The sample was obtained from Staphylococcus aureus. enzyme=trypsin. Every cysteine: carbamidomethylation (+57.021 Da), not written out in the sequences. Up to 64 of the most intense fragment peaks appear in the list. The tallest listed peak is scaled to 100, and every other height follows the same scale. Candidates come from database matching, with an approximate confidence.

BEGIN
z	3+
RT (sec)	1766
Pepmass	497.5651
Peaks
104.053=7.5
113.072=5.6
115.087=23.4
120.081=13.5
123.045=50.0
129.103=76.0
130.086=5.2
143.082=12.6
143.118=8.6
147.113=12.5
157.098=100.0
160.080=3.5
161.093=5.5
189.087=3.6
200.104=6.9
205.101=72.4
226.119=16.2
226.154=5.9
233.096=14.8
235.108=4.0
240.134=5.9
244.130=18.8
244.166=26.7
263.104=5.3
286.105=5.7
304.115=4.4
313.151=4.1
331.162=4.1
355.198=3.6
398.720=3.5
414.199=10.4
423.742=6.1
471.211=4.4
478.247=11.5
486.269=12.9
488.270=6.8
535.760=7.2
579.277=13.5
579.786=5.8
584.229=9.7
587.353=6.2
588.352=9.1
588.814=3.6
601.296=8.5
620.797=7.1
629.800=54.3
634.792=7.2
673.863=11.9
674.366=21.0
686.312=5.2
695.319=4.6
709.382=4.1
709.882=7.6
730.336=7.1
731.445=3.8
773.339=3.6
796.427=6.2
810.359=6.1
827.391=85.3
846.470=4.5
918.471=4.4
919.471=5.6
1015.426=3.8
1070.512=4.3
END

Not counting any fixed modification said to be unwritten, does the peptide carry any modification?
No, none to report.

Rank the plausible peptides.
TMTSDKPEDNQPK - 99%

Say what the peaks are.
104.053 M immonium | 129.103 y1-18 | 130.086 y1-17 | 147.113 y1 | 161.093 internal TS-28 | 189.087 internal TS | 205.101 a2 | 226.119 internal QP | 226.154 y2-18 | 233.096 b2 | 244.130 internal DK | 244.166 y2 | 286.105 internal TSD-18 | 304.115 internal TSD | 313.151 internal SDK-18 | 331.162 internal SDK | 355.198 y3-17 | 414.199 y7^2 | 478.247 y8^2 | 486.269 y4 | 535.760 y9^2 | 579.277 y10^2 | 584.229 internal PEDNQ | 601.296 y5 | 620.797 y11-18^2 | 629.800 y11^2 | 686.312 y12-18^2 | 695.319 y12^2 | 730.336 y6 | 810.359 y7-17 | 827.391 y7 | 1070.512 y9